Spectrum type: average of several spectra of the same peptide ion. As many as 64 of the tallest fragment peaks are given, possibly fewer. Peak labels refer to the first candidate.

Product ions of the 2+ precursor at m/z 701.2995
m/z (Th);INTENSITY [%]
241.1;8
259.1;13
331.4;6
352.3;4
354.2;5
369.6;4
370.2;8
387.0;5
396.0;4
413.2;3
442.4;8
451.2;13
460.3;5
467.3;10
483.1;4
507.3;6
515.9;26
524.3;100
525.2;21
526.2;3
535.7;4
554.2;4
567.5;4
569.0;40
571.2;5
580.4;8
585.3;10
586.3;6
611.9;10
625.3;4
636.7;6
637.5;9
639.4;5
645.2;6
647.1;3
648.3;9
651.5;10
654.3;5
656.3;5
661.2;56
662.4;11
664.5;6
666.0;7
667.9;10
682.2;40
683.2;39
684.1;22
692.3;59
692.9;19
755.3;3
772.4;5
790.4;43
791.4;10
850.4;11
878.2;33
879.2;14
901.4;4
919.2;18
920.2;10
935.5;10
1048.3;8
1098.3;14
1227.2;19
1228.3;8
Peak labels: y(3) at 467.3; y(4) at 524.3; y(5) at 661.2; y(6) at 790.4; y(7) at 919.2; y(7)++ at 460.3; y(8) at 1048.3; b(3) at 354.2; b(4) at 483.1; b(5) at 611.9; b(7) at 878.2; b(8) at 935.5; b(9) at 1098.3; b(10) at 1227.2; y(7)-H2O at 901.4; y(7)-H2O++ at 451.2; prec-H2O++ at 692.3; y(4) iso1 at 525.2; y(6) iso1 at 791.4; b(7) iso1 at 879.2; y(7) iso1 at 920.2; b(10) iso1 at 1228.3
Candidate peptides: {"Q[-17.0265]LEEEEHGYER": "secure, 99%"}
Monoisotopic mass: 1400.5844 Da
Explained intensity: 53%
Bond coverage: 8 of 10
Protein: Protein kri1 (kri1, Q09799)
Position in protein: 241-251
Residues the ladder does not order: Q1-E3

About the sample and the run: Species sampled: Schizosaccharomyces pombe. Acquired with CID fragmentation. Fragment tolerance: 0.5 m/z.